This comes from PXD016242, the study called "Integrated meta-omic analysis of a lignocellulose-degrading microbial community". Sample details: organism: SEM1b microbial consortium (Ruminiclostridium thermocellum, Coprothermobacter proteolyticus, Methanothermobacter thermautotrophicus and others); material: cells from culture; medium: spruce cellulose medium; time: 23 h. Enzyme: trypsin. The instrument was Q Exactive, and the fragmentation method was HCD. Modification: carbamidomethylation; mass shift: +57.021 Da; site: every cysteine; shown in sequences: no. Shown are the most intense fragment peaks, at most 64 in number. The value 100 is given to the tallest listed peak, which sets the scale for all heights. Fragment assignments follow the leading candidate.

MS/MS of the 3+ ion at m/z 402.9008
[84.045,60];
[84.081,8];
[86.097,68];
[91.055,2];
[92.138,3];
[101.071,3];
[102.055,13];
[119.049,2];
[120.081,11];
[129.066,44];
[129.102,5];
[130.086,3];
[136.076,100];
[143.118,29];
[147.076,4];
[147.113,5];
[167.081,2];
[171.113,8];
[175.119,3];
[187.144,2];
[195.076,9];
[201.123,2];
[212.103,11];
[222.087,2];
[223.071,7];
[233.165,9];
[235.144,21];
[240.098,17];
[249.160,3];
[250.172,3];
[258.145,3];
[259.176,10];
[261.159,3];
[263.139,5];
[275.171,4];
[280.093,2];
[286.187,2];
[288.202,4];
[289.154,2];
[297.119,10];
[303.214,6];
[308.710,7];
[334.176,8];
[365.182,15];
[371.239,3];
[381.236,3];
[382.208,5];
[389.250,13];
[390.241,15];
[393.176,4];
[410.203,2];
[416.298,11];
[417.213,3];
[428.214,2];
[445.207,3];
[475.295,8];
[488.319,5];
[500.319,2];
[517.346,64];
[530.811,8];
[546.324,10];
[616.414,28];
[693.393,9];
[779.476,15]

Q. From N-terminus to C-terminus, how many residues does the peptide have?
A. Its length is 10 residues.

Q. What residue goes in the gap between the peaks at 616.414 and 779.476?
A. Taking the difference yields 163.062, in agreement with tyrosine (Y), residue mass 163.063.

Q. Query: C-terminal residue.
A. Lysine [K].

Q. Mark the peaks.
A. 147.113 is y1 +K, 303.214 is y2 +R, 416.298 is y3 +I, 517.346 is y4 +T, 259.176 is y4 2+, 616.414 is y5 +V, 308.710 is y5 2+, 779.476 is y6 +Y, 390.241 is y6 2+, 475.295 is y8 2+ +GL, 428.214 is b4, 129.102 is y1-H2O, 130.086 is y1-NH3, 286.187 is y2-NH3, 500.319 is y4-NH3, 250.172 is y4-H2O 2+, 381.236 is y6-H2O 2+, 530.811 is y9-NH3 2+, 240.098 is b2-H2O, 297.119 is b3-H2O, 410.203 is b4-H2O, 102.055 is a1, 143.118 is internal GL-CO, 171.113 is internal GL, 201.123 is internal VT, 235.144 is internal YV-CO, 263.139 is internal YV, 334.176 is internal GLY, 371.239 is internal TIR, 84.045 is immonium E-H2O, 84.081 is immonium K-NH3, 86.097 is immonium L/I, 101.071 is immonium Q, 136.076 is immonium Y

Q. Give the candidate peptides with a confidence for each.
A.
1) EQGLYVTIRK 99%

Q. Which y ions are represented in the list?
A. y1, y2, y3, y4, y5, y6 and y8.

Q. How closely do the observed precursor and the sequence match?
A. The error is +3.1 ppm, given a calculated m/z of 402.8996.